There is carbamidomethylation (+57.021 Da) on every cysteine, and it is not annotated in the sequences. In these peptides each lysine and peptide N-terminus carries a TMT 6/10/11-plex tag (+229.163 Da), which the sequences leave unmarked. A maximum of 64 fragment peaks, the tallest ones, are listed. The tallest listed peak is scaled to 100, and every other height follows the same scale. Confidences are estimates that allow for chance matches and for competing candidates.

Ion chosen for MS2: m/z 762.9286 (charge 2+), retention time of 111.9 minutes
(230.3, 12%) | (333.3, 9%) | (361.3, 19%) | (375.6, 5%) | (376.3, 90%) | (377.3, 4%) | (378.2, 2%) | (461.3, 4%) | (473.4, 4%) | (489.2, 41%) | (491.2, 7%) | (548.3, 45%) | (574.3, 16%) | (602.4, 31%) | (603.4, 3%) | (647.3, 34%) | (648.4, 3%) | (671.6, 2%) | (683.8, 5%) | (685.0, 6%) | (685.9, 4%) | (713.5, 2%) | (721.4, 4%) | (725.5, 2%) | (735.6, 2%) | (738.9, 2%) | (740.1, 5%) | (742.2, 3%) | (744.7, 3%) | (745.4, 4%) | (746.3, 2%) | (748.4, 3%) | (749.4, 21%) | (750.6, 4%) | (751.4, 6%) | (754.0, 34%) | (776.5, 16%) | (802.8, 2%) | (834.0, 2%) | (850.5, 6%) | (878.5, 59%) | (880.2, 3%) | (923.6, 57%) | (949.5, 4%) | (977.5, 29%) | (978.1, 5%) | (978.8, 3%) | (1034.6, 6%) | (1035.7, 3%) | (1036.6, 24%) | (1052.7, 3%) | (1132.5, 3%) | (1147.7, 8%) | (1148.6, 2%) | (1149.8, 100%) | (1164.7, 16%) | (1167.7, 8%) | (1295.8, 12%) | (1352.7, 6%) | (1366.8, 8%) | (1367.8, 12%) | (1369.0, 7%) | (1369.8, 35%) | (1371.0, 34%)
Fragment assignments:
y1	376.3
y2	491.2
y3	548.3
y4	647.3
y5	776.5
y6	923.6
y7	1036.6
y8	1164.7
b1	361.3
b2	489.2
b3	602.4
b4	749.4
b5	878.5
b6	977.5
b7	1034.6
b8	1149.8
y2-H2O	473.4
y8-NH3	1147.7
b8-NH3	1132.5
a1	333.3
a2	461.3
a3	574.3
a5	850.5
precursor-H2O++	754.0
y1 iso1	377.3
b3 iso1	603.4
y4 iso1	648.4
b4 iso1	750.6
b7 iso1	1035.7
y8-NH3 iso1	1148.6
Best match: MQIFEVGDK
Probability: 0.99
Next best: none found
Mods: only the fixed ones
Chemical formula: C63[13C]8H115N13[15N]2O19S
Precursor error: +0.2 ppm
Intensity explained: 76%
Cleavages seen: 8 of 8
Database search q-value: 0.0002
Protein match: Transcription elongation factor SPT5 (PAPYR_9632, A0ABQ8U7U9)
Species: Paratrimastix pyriformis
Neutral mass: 1523.843 Da
Residues the ladder does not order: none

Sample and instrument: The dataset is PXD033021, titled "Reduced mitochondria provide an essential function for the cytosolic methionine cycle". Sample origin: Paratrimastix pyriformis. Experimental condition: material: cells; tmt channels: differential centrifugation subcellular fractions (LOPIT). The protein sample was treated with trypsin for digestion. Acquired on Orbitrap Fusion with CID. MS2 resolution: low (0.5 m/z tolerance).